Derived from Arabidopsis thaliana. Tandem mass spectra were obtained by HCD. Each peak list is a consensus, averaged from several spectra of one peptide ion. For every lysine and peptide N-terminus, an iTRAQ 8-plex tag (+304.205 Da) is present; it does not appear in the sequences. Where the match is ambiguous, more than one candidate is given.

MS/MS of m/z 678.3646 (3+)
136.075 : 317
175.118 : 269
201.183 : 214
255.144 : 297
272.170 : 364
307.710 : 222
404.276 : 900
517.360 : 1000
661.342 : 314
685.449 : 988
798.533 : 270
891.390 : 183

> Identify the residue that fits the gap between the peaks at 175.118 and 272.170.
Gap of 97.052 observed, consistent with residue mass 97.053 for proline (P).

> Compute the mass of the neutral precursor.
(m/z − 1.00728) × 3 = 2032.072 Da.

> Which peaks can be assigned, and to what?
{"y1": 175.118, "y2": 272.170, "y5": 661.342, "y7": 891.390, "b1": 404.276, "b2": 517.360, "b4": 685.449, "b5": 798.533, "y2-NH3": 255.144}

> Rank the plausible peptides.
- VLPALAAAMDDFQNPR, probability 99%